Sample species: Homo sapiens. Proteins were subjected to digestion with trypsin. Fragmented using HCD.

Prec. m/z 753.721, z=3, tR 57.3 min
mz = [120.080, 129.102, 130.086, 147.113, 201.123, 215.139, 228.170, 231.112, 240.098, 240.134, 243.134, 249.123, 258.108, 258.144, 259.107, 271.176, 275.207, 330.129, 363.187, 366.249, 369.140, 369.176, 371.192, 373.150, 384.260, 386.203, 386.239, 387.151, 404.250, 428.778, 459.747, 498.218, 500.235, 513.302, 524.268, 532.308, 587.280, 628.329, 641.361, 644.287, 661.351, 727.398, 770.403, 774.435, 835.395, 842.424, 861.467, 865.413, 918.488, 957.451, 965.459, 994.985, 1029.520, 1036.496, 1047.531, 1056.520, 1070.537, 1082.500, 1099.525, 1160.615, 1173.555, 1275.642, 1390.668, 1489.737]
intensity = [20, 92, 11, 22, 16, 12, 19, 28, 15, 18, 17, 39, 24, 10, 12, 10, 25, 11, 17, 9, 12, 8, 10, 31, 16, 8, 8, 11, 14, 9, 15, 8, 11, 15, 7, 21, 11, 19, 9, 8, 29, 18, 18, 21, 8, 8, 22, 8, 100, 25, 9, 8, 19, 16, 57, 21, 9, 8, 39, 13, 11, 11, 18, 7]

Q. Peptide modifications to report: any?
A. Yes, the peptide has acetylation on the N-terminus.

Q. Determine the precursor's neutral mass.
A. By the relation M = (m/z − 1.00728) × 3, M is 2258.141 Da.

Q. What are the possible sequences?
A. {"[+42.0106]-TKLEQQVDDLEGSLEQEKK": "98%"}

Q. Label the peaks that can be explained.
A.
129.102 → y1-H2O
130.086 → y1-NH3
147.113 → y1
201.123 → internal SL
215.139 → internal LE-CO
240.098 → internal EQ-H2O
243.134 → internal LE
258.108 → internal EQ
258.144 → y4-NH3^2
275.207 → y2
330.129 → internal VDD
369.140 → internal EQE-H2O
371.192 → internal LEQ
386.203 → internal QEK
386.239 → y3-H2O
387.151 → internal EQE
404.250 → y3
459.747 → y8^2
500.235 → internal LEQE
524.268 → y9^2
532.308 → y4
661.351 → y5
770.403 → b6
774.435 → y6
861.467 → y7
918.488 → y8
1029.520 → y9-H2O
1047.531 → y9
1082.500 → b9-NH3
1099.525 → b9
1160.615 → y10
1275.642 → y11
1390.668 → y12
1489.737 → y13

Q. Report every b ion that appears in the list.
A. b6 and b9.

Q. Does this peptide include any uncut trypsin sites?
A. It contains 2, located after K2 and K18.